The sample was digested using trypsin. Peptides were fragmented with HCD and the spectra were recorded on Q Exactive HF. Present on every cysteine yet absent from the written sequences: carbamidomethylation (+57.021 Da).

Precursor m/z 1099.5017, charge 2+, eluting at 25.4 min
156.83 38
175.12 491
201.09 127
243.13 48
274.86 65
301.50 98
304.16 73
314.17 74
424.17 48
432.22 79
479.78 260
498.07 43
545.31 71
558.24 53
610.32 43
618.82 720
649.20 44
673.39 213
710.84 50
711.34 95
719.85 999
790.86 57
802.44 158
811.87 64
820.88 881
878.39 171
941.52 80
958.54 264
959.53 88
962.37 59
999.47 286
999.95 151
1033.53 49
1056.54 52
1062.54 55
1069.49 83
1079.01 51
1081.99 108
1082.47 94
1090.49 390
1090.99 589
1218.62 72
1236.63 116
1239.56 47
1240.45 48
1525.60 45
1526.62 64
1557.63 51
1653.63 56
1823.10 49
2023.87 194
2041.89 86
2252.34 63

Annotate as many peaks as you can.
175.12	y1
201.09	b2
243.13	int. EI
304.16	y2
314.17	b3
432.22	y3
545.31	y4
558.24	b5
618.82	y9++
673.39	y5
711.34	y11-NH3++
719.85	y11++
802.44	y6
811.87	y13-H2O++
820.88	y13++
878.39	y14++
941.52	y7-NH3
958.54	y7
999.47	y16++
1056.54	y8-NH3
1090.49	precursor-H2O++
1090.99	precursor-NH3++
1218.62	y9-H2O
1236.63	y9
1240.45	b11
1525.60	b13
2023.87	b17

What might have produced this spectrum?
AEIEN[Deamidated]SDSDYDREKLQER
P(correct): 99%

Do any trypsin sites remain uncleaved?
Cleavage was missed after R12 and K14, for a total of 2.